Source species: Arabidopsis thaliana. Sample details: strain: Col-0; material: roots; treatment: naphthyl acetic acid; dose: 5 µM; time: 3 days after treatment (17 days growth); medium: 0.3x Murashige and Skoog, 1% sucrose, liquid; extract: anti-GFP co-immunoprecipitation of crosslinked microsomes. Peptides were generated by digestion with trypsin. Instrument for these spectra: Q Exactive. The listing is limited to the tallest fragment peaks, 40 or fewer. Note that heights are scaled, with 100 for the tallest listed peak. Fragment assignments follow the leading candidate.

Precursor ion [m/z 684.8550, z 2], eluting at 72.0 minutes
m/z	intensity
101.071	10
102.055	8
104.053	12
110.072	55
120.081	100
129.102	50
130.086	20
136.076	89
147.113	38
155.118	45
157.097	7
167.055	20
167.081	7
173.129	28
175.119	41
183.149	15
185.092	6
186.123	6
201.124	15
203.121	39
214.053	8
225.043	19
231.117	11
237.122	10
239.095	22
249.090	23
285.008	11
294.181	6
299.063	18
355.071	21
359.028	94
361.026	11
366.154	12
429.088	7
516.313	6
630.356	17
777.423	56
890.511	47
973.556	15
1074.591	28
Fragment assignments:
  175.119 y1
  516.313 y4
  630.356 y5
  777.423 y6
  890.511 y7
  231.117 b2
  1074.591 y9-64
  203.121 a2
  102.055 immonium E
  104.053 immonium M
  120.081 immonium F
Top candidate: VMTM[+15.9949]IFNEVLR
ID confidence: 0.99
Mods: oxidation on M4
Molecular formula: C60H101N15O17S2
Calculated mass: 1367.6941 Da
Error: +1.0 ppm
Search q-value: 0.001